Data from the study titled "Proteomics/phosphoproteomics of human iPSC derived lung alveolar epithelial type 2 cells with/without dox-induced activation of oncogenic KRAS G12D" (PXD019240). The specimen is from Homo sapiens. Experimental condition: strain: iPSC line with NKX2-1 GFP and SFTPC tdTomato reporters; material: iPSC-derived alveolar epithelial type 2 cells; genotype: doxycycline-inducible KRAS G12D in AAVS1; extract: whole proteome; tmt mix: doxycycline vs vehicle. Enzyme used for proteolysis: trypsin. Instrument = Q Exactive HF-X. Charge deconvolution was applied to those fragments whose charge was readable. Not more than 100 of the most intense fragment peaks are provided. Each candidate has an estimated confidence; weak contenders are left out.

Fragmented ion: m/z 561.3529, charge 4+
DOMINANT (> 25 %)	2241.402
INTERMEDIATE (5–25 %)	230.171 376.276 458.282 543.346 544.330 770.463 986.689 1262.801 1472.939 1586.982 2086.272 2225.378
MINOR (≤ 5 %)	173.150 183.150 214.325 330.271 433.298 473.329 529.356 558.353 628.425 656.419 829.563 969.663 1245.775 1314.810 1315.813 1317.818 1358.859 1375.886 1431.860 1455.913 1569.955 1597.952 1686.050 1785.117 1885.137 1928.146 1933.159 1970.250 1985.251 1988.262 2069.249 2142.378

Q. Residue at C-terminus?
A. Lysine, written K.

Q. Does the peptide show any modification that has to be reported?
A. Yes. What should be reported: a TMT 6/10/11-plex tag on the N-terminus, succinylation on K1, a TMT 6/10/11-plex tag on K9 and a TMT 6/10/11-plex tag on K12.

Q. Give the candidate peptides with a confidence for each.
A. [TMT6plex]-K[Succinyl]VVNPLFEK[TMT6plex]RPK[TMT6plex]
Assignment confidence: strong, 90%

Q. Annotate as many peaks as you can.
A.
376.276 → y1
473.329 → y2
986.689 → y4
1262.801 → y6
1375.886 → y7
1472.939 → y8
1586.982 → y9
1686.050 → y10
1785.117 → y11
458.282 → b1
656.419 → b3
770.463 → b4
969.663 → y4-NH3
1245.775 → y6-NH3
1358.859 → y7-NH3
1455.913 → y8-NH3
1569.955 → y9-NH3
529.356 → a2
628.425 → a3
230.171 → whole tag

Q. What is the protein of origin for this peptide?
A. Large ribosomal subunit protein eL8 (RPL7A, P62424), residues 26 to 37.